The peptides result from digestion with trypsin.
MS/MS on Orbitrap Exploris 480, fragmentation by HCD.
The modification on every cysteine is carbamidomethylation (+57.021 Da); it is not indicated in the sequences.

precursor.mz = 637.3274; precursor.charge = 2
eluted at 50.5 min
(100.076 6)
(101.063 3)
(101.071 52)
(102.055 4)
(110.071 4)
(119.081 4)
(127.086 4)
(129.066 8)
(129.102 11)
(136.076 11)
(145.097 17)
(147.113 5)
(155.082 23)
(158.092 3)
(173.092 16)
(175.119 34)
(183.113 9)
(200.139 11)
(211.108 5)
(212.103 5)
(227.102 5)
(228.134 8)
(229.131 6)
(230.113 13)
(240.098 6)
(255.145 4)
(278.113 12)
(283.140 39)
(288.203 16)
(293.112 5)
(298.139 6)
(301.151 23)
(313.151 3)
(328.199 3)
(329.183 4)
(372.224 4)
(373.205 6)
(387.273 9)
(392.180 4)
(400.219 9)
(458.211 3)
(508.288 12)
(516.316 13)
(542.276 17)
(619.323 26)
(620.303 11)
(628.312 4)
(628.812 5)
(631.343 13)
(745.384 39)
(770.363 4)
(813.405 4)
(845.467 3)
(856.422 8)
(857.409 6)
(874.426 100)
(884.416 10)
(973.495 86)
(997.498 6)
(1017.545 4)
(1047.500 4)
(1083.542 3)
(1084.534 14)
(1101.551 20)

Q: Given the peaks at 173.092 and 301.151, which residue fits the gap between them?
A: Spacing 128.059 -> glutamine (Q), residue mass 128.059.

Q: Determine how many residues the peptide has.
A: Its length is 11 residues.

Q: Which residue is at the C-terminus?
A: R, that is, arginine.

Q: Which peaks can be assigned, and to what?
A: {"175.119": "y1 +R", "288.203": "y2 +L", "387.273": "y3 +V", "516.316": "y4 +E", "631.343": "y5 +D", "745.384": "y6 +N", "874.426": "y7 +E", "973.495": "y8 +V", "1101.551": "y9 +Q", "173.092": "b2 +AT", "301.151": "b3 +Q", "400.219": "b4 +V", "158.092": "y1-17", "856.422": "y7-18", "857.409": "y7-17", "1083.542": "y9-18", "1084.534": "y9-17", "542.276": "y9-18^2+", "155.082": "b2-18", "283.140": "b3-18", "145.097": "a2", "372.224": "a4", "628.312": "parent-18^2+", "628.812": "parent-17^2+", "200.139": "int QV-28", "212.103": "int TQ-18", "228.134": "int QV", "230.113": "int TQ", "329.183": "int TQV", "101.071": "Imm-Q", "102.055": "Imm-E"}

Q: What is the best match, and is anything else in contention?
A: ATQVENDEVLR
Chance of being right: 0.90
Other candidates: none

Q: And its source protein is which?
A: DnaK suppressor protein (RL1870, Q1MI46, Rhizobium johnstonii), residues 40 to 50 (not unique: other genes encoding it, 6).

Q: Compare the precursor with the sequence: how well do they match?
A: Theoretical m/z = 637.3228, thus error = +7.3 ppm.